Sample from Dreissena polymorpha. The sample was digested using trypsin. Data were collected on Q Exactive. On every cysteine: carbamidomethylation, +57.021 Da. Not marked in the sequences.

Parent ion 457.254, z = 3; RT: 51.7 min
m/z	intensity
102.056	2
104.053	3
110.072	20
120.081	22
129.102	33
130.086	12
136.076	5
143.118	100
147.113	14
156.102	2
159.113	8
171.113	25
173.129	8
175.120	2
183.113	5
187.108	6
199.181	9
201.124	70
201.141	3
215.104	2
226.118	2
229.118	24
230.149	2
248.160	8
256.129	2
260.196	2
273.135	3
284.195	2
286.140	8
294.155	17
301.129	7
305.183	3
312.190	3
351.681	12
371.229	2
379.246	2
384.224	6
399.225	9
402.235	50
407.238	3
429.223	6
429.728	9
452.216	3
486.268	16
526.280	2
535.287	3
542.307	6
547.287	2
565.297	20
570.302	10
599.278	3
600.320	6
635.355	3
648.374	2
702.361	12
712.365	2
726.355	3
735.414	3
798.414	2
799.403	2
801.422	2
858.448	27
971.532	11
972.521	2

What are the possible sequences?
1. AVDIIGVHYPGTK, probability 99%

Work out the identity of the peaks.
{"110.072": "immonium H", "129.102": "y1-H2O", "130.086": "y1-NH3", "136.076": "immonium Y", "143.118": "a2", "147.113": "y1", "171.113": "b2", "187.108": "int VD-CO", "201.124": "int DI-CO", "215.104": "int VD", "229.118": "int DI", "230.149": "y2-H2O", "248.160": "y2", "256.129": "int PGT", "273.135": "int HY-CO", "284.195": "int IIG", "286.140": "b3", "294.155": "int GVH", "301.129": "int HY", "305.183": "y3", "351.681": "y6++", "371.229": "a4", "384.224": "y4-H2O", "399.225": "b4", "402.235": "y4", "407.238": "int IGVH", "429.728": "y8++", "486.268": "y9++", "547.287": "y5-H2O", "565.297": "y5", "600.320": "y11++", "702.361": "y6", "801.422": "y7", "858.448": "y8", "971.532": "y9"}

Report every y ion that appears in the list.
y1, y2, y3, y4, y5, y6, y7, y8, y9 and y11.

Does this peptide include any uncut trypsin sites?
Missed sites: 0.